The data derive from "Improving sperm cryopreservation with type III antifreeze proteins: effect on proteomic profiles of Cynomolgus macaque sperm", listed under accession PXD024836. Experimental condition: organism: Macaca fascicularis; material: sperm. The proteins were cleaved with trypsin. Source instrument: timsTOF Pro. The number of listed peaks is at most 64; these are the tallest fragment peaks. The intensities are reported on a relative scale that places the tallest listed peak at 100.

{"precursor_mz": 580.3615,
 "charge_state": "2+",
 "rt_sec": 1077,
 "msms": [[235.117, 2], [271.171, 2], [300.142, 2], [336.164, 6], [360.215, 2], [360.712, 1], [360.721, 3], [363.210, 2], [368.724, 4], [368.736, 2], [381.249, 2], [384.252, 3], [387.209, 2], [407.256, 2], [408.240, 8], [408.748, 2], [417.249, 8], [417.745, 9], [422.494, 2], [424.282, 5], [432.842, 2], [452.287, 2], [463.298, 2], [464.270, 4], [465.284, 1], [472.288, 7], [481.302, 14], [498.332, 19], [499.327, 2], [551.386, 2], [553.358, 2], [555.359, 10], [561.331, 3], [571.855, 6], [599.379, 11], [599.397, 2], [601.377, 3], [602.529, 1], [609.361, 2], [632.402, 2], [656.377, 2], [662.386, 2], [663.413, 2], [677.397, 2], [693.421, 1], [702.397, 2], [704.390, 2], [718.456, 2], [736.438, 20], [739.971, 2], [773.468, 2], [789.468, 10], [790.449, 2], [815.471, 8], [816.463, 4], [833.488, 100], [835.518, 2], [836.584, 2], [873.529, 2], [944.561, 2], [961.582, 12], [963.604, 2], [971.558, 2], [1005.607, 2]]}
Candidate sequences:
* VVKPHTPLIR (confidence 99%)
Mods: none; Elemental formula: C54H94N16O12; Calculated monoisotopic mass: 1158.7237 Da; Precursor error: -13.2 ppm; Cleavages seen: 5 of 9; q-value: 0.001; Measured neutral mass: 1158.708 Da
Annotation: 833.488 y7 | 736.438 y6 | 498.332 y4 | 481.302 y8 2+ | 961.582 y8 | 599.379 y5 | 815.471 y7-H2O | 417.249 y7 2+ | 408.240 y7-H2O 2+ | 472.288 y8-H2O 2+ | 571.855 precursor-NH3 2+ | 336.164 internal PHT | 424.282 b4 | 816.463 y7-NH3 | 368.724 y6 2+ | 384.252 y3-NH3 | 271.171 y2-NH3 | 363.210 internal KPH | 407.256 b4-NH3 | 235.117 internal PH | 662.386 b6 | 944.561 y8-NH3